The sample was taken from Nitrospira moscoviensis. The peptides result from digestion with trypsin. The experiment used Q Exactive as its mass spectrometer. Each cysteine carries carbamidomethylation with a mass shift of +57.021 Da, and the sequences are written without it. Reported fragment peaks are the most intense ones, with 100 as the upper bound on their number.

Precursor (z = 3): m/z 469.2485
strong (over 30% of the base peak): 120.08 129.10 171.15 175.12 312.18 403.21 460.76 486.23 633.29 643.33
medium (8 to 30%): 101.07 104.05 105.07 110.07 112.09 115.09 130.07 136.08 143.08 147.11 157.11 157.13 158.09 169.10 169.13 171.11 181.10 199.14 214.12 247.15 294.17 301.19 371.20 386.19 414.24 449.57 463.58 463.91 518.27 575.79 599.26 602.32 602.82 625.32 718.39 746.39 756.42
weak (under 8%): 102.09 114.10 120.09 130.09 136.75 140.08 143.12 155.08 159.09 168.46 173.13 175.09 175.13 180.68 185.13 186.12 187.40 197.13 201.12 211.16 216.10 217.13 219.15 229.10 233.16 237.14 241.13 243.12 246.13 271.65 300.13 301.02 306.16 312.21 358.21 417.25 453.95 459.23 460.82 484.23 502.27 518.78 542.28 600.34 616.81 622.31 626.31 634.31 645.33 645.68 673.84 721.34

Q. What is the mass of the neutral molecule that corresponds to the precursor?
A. 1404.724 Da; that is (m/z − 1.00728) times 3.

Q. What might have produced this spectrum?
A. RVDDFLTRPMR - 0.99

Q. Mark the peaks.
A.
104.05 immonium M
112.09 immonium R-NH3
120.08 b2-NH3^2
157.11 y1-H2O
158.09 y1-NH3
175.12 y1
229.10 internal-PM
271.65 y4-NH3^2
306.16 y2
371.20 b3
386.19 y3-NH3
403.21 y3
460.76 y7^2
463.58 prec-NH3^3
463.91 prec-NH3^3 13C
486.23 b4
502.27 b8^2
518.27 y8^2
542.28 y4-NH3
575.79 y9^2
616.81 y10-NH3^2
625.32 y10^2
633.29 b5
643.33 y5-NH3
718.39 a6
746.39 b6
756.42 y6-NH3

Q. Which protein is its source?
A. ParB-like N-terminal domain-containing protein (NITMOv2_0036, A0A0K2G6C6), residues 225 to 235.